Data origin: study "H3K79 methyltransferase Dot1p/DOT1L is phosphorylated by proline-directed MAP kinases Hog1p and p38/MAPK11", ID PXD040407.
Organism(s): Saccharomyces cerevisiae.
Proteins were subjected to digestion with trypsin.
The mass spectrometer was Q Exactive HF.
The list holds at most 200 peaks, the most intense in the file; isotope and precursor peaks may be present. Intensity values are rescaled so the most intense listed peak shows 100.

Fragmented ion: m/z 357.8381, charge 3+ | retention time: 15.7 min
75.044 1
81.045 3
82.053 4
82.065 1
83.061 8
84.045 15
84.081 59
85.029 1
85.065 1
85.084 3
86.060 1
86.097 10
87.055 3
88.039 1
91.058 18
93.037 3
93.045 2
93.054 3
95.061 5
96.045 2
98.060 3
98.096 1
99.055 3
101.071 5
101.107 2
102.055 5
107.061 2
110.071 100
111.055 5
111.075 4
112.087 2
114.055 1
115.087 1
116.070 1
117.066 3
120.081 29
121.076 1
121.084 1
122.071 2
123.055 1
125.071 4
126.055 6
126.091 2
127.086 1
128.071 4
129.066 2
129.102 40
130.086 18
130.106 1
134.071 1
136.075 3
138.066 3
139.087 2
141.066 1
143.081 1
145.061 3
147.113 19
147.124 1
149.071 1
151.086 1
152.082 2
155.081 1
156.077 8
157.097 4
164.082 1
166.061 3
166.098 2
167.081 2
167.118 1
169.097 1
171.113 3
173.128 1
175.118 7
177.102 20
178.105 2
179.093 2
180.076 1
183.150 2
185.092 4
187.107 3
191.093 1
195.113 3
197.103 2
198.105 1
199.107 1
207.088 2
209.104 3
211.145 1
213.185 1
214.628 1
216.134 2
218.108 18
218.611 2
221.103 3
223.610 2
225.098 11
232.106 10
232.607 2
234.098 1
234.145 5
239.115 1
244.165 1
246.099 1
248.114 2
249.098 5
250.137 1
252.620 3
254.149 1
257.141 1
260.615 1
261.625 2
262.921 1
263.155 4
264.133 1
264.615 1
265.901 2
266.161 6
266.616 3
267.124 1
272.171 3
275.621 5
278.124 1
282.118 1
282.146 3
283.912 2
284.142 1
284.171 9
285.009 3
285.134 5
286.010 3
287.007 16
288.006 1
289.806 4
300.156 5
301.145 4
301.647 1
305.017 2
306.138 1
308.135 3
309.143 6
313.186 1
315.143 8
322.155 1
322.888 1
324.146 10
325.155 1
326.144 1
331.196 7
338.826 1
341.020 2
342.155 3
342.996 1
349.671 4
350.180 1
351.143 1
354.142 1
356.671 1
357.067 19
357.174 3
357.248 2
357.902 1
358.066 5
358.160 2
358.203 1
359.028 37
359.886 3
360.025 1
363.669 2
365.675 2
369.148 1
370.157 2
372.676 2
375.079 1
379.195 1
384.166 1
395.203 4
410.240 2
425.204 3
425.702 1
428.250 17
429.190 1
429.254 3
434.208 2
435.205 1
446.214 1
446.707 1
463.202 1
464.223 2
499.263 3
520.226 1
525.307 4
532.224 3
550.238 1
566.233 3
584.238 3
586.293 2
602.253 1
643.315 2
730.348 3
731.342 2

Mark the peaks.
ion	m/z
y1+ +K	147.113
y2+ +H	284.171
y4+ +SQ	499.263
y4++	250.137
y5+ +S	586.293
y6+ +G	643.315
y7+ +S	730.348
y7++	365.675
y8++ +H	434.208
y8+++	289.806
b3+ +GFH	342.155
b4+ +S	429.190
b9++	463.202
y1-H2O+	129.102
y1-NH3+	130.086
y2-H2O+	266.161
y3-NH3+	395.203
y5-NH3++	285.134
y8-H2O++	425.204
b3-H2O+	324.146
a2+	177.102
int. HSG	282.118
int. HSGS	369.148
immonium Q-NH3	84.045
immonium K-NH3	84.081
immonium Q	101.071
immonium K	101.107
immonium H	110.071
immonium F	120.081
immonium K-NH3 isotope	85.084
immonium H isotope	111.075
immonium F isotope	121.084
y1-H2O+ isotope	130.106
a2+ isotope	178.105
y8-H2O++ isotope	425.702

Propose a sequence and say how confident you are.
GFHSGSSQHK, probability 0.98